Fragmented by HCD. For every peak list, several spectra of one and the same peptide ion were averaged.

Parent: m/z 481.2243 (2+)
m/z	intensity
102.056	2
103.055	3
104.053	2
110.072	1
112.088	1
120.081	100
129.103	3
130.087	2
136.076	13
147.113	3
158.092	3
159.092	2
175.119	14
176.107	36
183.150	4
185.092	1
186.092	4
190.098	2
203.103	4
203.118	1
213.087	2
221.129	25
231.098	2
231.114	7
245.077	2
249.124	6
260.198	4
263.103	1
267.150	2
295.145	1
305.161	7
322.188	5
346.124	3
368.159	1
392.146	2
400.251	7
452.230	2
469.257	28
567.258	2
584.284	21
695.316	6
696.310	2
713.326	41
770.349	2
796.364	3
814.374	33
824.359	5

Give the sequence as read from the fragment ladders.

The precursor at m/z 481.2243, charge 2+, has a neutral mass of 960.434 Da.

y series, reading in from the C-terminus, initial value water plus a proton (19.018):
y1 175.119: +156.101 = R
y2 322.188: +147.069 = F
y3 469.257: +147.069 = F
y4 584.284: +115.027 = D
y5 713.326: +129.042 = E
y6 814.374: +101.048 = T
End of the y ladder to MH+: 147.07 = F

matched_peptide = FTEDFFR; calculated_mass = 960.434 Da.

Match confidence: secure
Peak labels: [(175.119, "y1"), (322.188, "y2"), (469.257, "y3"), (584.284, "y4"), (713.326, "y5"), (814.374, "y6"), (249.124, "b2"), (158.092, "y1-NH3"), (305.161, "y2-NH3"), (452.230, "y3-NH3"), (567.258, "y4-NH3"), (695.316, "y5-H2O"), (796.364, "y6-H2O"), (231.114, "b2-H2O"), (221.129, "a2"), (203.103, "int(TE-CO)"), (213.087, "int(TE-H2O)"), (231.098, "int(TE)"), (245.077, "int(ED)"), (263.103, "int(DF)"), (267.150, "int(FF-CO)"), (295.145, "int(FF)"), (346.124, "int(TED)"), (392.146, "int(EDF)"), (102.056, "imm. E"), (112.088, "imm. R-NH3"), (120.081, "imm. F"), (696.310, "y5-H2O M+1")]